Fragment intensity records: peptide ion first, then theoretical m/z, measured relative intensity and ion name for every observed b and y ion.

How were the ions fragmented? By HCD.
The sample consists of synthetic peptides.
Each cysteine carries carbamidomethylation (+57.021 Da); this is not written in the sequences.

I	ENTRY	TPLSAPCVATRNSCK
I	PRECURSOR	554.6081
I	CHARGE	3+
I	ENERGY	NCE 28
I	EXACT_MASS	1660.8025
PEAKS
147.113 [3] y1,
199.108 [19] b2,
307.143 [2] y2,
312.192 [9] b3,
399.224 [4] b4,
418.706 [1] y7^2,
470.261 [3] b5,
548.255 [5] y9^2,
596.782 [73] y10^2,
632.300 [31] y11^2,
664.320 [1] y5,
675.816 [100] y12^2,
727.344 [1] b7,
732.358 [76] y13^2,
765.367 [3] y6,
780.885 [11] y14^2,
836.404 [5] y7,
935.473 [2] y8,
1095.503 [1] y9,
1192.556 [2] y10

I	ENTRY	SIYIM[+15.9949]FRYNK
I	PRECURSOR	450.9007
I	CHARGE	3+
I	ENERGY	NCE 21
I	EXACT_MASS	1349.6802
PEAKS
201.123 [11] b2,
437.716 [3] y6^2,
494.258 [9] y7^2,
575.789 [100] y8^2,
632.331 [1] y9^2,
874.424 [2] y6

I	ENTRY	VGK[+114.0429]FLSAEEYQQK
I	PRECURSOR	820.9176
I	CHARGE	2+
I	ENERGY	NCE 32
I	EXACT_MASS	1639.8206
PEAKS
147.113 [6] y1,
157.097 [2] b2,
275.171 [15] y2,
399.235 [84] b3,
403.230 [17] y3,
546.303 [29] b4,
548.269 [2] y9^2,
566.293 [35] y4,
659.388 [22] b5,
695.336 [23] y5,
742.873 [9] y11^2,
746.420 [7] b6,
771.383 [4] y12^2,
817.457 [4] b7,
824.378 [23] y6,
895.416 [37] y7,
946.499 [3] b8,
982.448 [100] y8,
1075.542 [4] b9,
1095.532 [63] y9,
1238.605 [2] b10,
1242.600 [64] y10,
1366.664 [2] b11,
1541.759 [1] y12

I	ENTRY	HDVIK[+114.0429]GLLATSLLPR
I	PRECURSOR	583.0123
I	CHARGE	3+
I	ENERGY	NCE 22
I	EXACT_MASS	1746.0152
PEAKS
175.119 [2] y1,
253.093 [7] b2,
272.172 [26] y2,
343.713 [7] y6^2,
352.162 [8] b3,
354.195 [9] b5^2,
382.706 [4] b6^2,
385.256 [31] y3,
435.774 [8] y8^2,
439.248 [42] b7^2,
465.246 [26] b4,
492.316 [4] y9^2,
495.790 [92] b8^2,
498.340 [29] y4,
531.309 [82] b9^2,
581.833 [48] b10^2,
585.372 [59] y5,
625.349 [18] b11^2,
641.896 [6] y11^2,
681.891 [21] b12^2,
686.420 [98] y6,
698.438 [6] y12^2,
707.383 [12] b5,
738.433 [24] b13^2,
747.972 [4] y13^2,
757.457 [100] y7,
764.405 [6] b6,
805.485 [6] y14^2,
870.541 [46] y8,
877.489 [19] b7,
990.573 [6] b8,
1040.646 [4] y10,
1061.610 [5] b9

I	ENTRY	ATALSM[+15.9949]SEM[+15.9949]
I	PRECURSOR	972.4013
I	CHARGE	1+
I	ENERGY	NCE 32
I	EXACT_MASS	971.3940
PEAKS
166.053 [86] y1,
173.092 [6] b2,
244.129 [24] b3,
295.096 [44] y2,
357.213 [27] b4,
382.128 [100] y3,
444.245 [25] b5,
529.163 [52] y4,
591.281 [14] b6,
616.195 [61] y5,
678.313 [8] b7,
729.279 [14] y6,
800.316 [11] y7

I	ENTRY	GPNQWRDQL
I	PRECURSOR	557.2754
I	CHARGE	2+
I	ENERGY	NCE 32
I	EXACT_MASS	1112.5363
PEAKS
132.102 [10] y1,
155.081 [30] b2,
260.160 [4] y2,
269.124 [16] b3,
397.183 [15] b4,
427.699 [8] b7^2,
491.728 [6] b8^2,
528.765 [16] y8^2,
531.289 [45] y4,
583.262 [4] b5,
717.368 [100] y5,
739.363 [11] b6,
845.426 [68] y6,
854.390 [16] b7,
959.469 [90] y7,
982.449 [8] b8

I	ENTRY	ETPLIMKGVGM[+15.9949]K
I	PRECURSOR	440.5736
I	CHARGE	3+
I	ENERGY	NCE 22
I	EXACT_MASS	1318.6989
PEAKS
147.113 [1] y1,
231.098 [4] b2,
318.181 [4] y6^2,
351.170 [4] y3,
383.701 [26] y7^2,
440.243 [41] y8^2,
441.234 [12] b4,
496.785 [14] y9^2,
507.260 [5] y5,
545.312 [100] y10^2,
554.318 [1] b5,
587.304 [10] b11^2,
595.835 [3] y11^2,
635.354 [3] y6,
766.395 [3] y7,
879.479 [3] y8

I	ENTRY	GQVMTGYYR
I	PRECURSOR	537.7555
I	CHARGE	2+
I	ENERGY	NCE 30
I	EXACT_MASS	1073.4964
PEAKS
175.119 [8] y1,
186.087 [100] b2,
285.156 [25] b3,
338.182 [4] y2,
395.681 [1] y6^2,
501.246 [3] y3,
558.267 [25] y4,
659.315 [62] y5,
790.355 [91] y6,
889.424 [81] y7

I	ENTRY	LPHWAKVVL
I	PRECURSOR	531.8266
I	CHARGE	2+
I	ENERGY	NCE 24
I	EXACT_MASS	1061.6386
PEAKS
132.102 [7] y1,
211.144 [3] b2,
231.170 [7] y2,
348.203 [4] b3,
416.745 [4] b7^2,
426.758 [100] y7^2,
466.279 [28] b8^2,
475.285 [20] y8^2,
529.371 [3] y5,
605.319 [1] b5,
715.450 [6] y6,
733.414 [3] b6,
832.483 [8] b7,
852.509 [6] y7,
931.551 [3] b8,
949.562 [1] y8